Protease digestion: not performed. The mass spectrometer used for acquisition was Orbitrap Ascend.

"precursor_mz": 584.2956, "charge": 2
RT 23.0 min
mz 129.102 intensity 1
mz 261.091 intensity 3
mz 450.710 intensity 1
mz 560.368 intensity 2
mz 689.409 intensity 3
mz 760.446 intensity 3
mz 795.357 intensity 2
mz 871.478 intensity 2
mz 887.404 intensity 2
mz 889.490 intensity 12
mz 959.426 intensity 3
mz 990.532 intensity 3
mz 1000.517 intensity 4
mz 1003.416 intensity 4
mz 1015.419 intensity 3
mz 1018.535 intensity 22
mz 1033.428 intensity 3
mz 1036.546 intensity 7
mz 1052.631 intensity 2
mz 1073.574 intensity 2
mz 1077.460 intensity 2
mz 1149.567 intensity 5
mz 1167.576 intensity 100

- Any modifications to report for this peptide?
  No.

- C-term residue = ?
  Residue: methionine (M).

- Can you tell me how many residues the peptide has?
  The peptide is 9 residues long.

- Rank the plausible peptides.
  - RKFKEAEEM, probability 0.99

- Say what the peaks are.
  261.091 y2-H2O; 560.368 b4; 689.409 b5; 760.446 b6; 871.478 b7-H2O; 889.490 b7; 990.532 a8; 1000.517 b8-H2O; 1018.535 b8; 1167.576 p

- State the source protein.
  Amyloid protein-binding protein 2 (APPBP2, Q92624), residues 443 to 451.

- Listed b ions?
  b4, b5, b6, b7 and b8.

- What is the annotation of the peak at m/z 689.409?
  Ion: b5. m/z: 689.409. Corresponds to the first 5 residues (RKFKE), charge 1+.